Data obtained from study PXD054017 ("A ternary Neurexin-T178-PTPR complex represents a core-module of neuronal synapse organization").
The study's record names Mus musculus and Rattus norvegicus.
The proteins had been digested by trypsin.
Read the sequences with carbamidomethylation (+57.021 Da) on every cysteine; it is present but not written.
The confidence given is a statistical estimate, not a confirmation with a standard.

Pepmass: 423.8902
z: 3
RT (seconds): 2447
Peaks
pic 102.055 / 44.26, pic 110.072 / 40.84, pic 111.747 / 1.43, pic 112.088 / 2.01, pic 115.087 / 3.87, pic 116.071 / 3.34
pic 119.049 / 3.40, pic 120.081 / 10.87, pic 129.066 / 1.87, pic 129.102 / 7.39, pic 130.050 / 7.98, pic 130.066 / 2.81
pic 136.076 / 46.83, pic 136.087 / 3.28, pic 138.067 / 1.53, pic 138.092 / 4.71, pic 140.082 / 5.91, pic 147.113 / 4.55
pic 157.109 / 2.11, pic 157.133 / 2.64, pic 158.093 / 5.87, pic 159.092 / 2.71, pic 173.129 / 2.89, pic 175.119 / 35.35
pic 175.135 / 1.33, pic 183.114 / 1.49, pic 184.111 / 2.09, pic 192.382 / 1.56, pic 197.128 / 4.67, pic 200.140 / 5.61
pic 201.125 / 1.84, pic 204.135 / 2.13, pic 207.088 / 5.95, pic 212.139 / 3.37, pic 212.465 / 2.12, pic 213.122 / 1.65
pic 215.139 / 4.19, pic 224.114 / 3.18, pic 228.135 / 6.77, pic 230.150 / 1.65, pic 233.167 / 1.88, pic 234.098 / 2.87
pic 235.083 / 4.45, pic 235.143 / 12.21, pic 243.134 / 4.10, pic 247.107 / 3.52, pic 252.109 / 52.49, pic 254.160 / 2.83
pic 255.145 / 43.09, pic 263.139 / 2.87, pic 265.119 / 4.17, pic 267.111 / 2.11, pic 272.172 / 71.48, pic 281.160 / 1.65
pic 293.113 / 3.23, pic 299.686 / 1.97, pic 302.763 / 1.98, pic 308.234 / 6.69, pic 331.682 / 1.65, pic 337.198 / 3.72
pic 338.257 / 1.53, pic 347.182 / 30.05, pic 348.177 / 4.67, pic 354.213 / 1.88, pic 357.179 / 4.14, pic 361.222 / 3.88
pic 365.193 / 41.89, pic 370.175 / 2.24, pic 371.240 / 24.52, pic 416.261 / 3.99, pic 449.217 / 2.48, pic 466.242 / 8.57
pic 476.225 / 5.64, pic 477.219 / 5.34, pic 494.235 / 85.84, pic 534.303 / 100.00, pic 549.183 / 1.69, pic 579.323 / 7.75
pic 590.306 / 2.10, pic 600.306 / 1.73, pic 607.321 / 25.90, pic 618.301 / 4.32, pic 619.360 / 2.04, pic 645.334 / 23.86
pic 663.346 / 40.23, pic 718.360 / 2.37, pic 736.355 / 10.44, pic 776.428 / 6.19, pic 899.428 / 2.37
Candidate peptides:
1. HNIEIEYVPR (confidence 0.99)
Calculated monoisotopic mass: 1268.6513 Da; Precursor mass error: -2.0 ppm; Matched intensity: 84%; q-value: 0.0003; Measured neutral mass: 1268.649 Da
Fragment annotation: 102.055 immonium E | 110.072 immonium H | 112.088 immonium R-NH3 | 136.076 immonium Y | 157.109 y1-H2O | 158.093 y1-NH3 | 175.119 y1 | 197.128 VP internal | 200.140 NI-CO internal | 215.139 IE-CO internal | 224.114 a2 | 228.135 NI internal | 234.098 b2-H2O | 235.083 b2-NH3 | 235.143 YV-CO internal | 243.134 IE internal | 252.109 b2 | 254.160 y2-H2O | 255.145 y2-NH3 | 263.139 YV internal | 265.119 EY-CO internal | 272.172 y2 | 293.113 EY internal | 337.198 a3 | 347.182 b3-H2O | 354.213 y3-NH3 | 357.179 NIE internal | 365.193 b3 | 371.240 y3 | 466.242 a4 | 476.225 b4-H2O | 494.235 b4 | 534.303 y4 | 579.323 a5 | 607.321 b5 | 645.334 y5-H2O | 663.346 y5 | 736.355 b6 | 776.428 y6 | 899.428 b7